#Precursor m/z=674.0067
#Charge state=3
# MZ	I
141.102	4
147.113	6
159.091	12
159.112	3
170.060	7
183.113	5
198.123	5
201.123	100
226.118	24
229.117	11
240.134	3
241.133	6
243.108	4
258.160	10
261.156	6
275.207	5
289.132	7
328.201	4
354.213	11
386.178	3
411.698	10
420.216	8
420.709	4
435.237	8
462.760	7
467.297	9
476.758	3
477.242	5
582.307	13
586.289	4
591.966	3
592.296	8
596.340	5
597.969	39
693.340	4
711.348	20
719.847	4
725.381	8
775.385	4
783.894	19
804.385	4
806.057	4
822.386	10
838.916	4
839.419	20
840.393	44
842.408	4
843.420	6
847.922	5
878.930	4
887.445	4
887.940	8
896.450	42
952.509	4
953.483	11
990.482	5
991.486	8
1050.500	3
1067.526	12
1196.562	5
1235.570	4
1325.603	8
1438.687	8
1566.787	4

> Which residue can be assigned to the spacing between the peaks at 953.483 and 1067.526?
The gap comes to 114.043. The residue that fits is asparagine (N), residue mass 114.043.

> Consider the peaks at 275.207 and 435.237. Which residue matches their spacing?
The step is 160.030; cysteine (C) with carbamidomethylation has residue mass 160.031 and matches it.

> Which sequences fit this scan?
DLPQKIEENIEEFC(cam)KK
Certainty: confident, 99%
Not ruled out: n/a

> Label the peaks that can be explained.
147.11: y1
198.12: PQ-28 internal
201.12: a2
226.12: PQ internal
229.12: b2
275.21: y2
289.13: C(cam)K internal
354.21: PQK internal
411.70: y6-18(2+)
435.24: y3
467.30: LPQK internal
477.24: b8(2+)
596.34: PQKIE internal
597.97: y14(3+)
693.34: y5-18
711.35: y5
719.85: b12(2+)
725.38: PQKIEE internal
775.39: y12-17(2+)
783.89: y12(2+)
822.39: y6-18
838.92: y13-18(2+)
839.42: y13-17(2+)
840.39: y6
847.92: y13(2+)
887.45: y14-18(2+)
887.94: y14-17(2+)
896.45: y14(2+)
953.48: b8
1050.50: b9-17
1067.53: b9
1196.56: y9
1325.60: y10
1438.69: b12
1566.79: y12